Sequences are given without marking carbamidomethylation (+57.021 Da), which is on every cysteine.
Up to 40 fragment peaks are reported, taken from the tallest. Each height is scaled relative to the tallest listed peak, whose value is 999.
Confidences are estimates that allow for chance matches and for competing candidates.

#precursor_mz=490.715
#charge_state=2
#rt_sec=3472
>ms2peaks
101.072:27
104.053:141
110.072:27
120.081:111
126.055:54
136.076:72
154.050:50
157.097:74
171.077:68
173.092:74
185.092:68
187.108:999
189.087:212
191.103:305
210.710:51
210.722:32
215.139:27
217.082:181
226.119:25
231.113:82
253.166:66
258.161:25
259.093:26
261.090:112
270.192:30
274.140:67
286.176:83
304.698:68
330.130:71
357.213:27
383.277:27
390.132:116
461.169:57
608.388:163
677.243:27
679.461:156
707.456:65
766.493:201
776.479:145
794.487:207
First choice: SEMEEALTA
Confidence: more likely than not, 70%
Not ruled out: none
Measured neutral mass: 979.415 Da
Annotated peaks: 104.05 is immonium M, 173.09 is y2-H2O, 189.09 is a2, 191.10 is y2, 217.08 is b2, 286.18 is y3-H2O, 330.13 is int(EEA), 357.21 is y4-H2O, 390.13 is int(EME), 461.17 is int(MEEA), 677.24 is b6

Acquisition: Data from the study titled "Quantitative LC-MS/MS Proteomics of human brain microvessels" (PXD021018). Origin (species): Homo sapiens. Conditions of this sample: material: brain microvessels; extract: tryptic peptides (FASP). Enzymatic digestion was performed using trypsin. Instrument = Q Exactive HF; fragmentation = HCD.